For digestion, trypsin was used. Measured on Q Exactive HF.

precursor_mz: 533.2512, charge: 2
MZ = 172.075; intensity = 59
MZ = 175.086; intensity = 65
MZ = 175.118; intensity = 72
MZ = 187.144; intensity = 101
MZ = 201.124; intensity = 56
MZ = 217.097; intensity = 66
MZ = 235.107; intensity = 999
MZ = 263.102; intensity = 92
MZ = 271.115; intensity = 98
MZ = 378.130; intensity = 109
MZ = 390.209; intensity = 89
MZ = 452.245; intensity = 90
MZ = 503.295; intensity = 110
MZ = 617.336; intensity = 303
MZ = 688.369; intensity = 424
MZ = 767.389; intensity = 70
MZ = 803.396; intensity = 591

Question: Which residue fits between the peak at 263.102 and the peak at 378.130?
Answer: Delta = 115.028; match: aspartate (D) (residue mass 115.027).

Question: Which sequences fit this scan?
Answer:
#1 DFDANINTR (high)

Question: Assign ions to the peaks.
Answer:
175.12 → y1
390.21 → y3
503.30 → y4
617.34 → y5
688.37 → y6
803.40 → y7
263.10 → b2
378.13 → b3
235.11 → a2

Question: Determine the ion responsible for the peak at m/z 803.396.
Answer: The signal at m/z 803.396 is annotated y7: the last 7 residues (DANINTR), charge 1+.

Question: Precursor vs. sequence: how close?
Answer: The calculated m/z is 533.2516, so the error is -0.8 ppm.